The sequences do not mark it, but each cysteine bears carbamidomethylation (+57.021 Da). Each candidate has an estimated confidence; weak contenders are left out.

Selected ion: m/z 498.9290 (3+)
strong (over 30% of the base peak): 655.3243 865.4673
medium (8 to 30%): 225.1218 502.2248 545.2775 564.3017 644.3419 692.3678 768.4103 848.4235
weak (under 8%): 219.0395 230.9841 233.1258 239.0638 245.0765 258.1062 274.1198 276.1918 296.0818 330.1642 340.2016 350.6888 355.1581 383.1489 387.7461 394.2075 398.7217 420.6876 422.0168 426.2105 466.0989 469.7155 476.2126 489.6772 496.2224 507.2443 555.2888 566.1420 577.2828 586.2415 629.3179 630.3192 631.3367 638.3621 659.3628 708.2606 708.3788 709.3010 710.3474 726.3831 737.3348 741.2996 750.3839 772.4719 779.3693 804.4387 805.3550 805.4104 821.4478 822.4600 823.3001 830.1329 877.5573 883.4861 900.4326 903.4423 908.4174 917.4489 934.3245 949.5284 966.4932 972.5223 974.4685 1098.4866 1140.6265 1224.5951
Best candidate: PQEFKPIGTAHNR (leaning, 70%); other (doubtful, 30%)
Precursor neutral mass: 1493.765 Da
Ions assigned:
mz,ion
258.1062,internal QE
355.1581,b3
502.2248,b4
630.3192,b5
655.3243,y6
710.3474,b6-NH3
768.4103,y7
822.4600,b7-H2O
848.4235,y8-NH3
865.4673,y8
1140.6265,y10

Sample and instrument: Species sampled: Mus musculus. Experimental condition: material: sperm from caudal epididymis; time: 8 weeks old; multiplexed genotypes: Tmem232 knockout and wild type. Protein digestion was performed with trypsin. Spectrometer: timsTOF Pro. The peak lists were processed by MaxQuant, which moves fragments of known charge to their 1+ m/z.